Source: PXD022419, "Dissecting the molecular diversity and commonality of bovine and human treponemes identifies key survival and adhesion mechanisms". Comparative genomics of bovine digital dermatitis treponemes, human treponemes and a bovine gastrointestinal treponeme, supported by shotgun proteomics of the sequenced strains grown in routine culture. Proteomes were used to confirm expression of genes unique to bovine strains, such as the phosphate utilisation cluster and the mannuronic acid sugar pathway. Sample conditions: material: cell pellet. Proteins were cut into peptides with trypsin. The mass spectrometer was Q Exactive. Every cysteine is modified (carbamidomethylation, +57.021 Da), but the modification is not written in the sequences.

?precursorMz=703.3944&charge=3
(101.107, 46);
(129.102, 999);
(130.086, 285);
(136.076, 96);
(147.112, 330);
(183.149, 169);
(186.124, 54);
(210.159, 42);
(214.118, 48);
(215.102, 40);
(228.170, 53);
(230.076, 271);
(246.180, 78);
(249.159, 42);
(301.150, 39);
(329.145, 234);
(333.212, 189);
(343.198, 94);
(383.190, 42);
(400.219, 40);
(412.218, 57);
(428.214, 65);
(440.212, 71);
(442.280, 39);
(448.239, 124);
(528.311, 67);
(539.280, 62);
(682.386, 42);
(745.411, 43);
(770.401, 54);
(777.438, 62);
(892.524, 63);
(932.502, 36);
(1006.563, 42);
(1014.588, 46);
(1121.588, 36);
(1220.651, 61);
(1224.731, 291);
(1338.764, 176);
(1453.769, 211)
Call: KVDNVVDNPILRPSLN[Deamidated]SVK
Reliability: firm
Also possible: none
Modifications: deamidation on N16
Molecular formula: C92H158N26O30
Calculated mass: 2107.1637 Da
Precursor error: -1.1 ppm
Explained intensity: 77%
Backbone bonds with an ion: 10 of 18
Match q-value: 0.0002
Residues the ladder does not order: K1-V2, N4-D7, P9-I10, L11-R12, P13-L15
Fragment annotation:
(101.107, 46) (a1);
(129.102, 999) (y1-H2O);
(130.086, 285) (y1-NH3);
(136.076, 96) (?);
(147.112, 330) (y1);
(183.149, 169) (?);
(186.124, 54) (internal NV-CO);
(210.159, 42) (b2-H2O);
(214.118, 48) (internal NV);
(215.102, 40) (internal VD);
(228.170, 53) (b2);
(230.076, 271) (internal DN);
(246.180, 78) (y2);
(249.159, 42) (?);
(301.150, 39) (?);
(329.145, 234) (internal VDN);
(333.212, 189) (y3);
(343.198, 94) (b3);
(383.190, 42) (?);
(400.219, 40) (?);
(412.218, 57) (?);
(428.214, 65) (internal VDNV);
(440.212, 71) (b4-NH3);
(442.280, 39) (?);
(448.239, 124) (y4);
(528.311, 67) (?);
(539.280, 62) (b5-NH3);
(682.386, 42) (b12^2);
(745.411, 43) (y7);
(770.401, 54) (b7);
(777.438, 62) (?);
(892.524, 63) (?);
(932.502, 36) (?);
(1006.563, 42) (?);
(1014.588, 46) (y9);
(1121.588, 36) (?);
(1220.651, 61) (?);
(1224.731, 291) (y11);
(1338.764, 176) (y12);
(1453.769, 211) (?)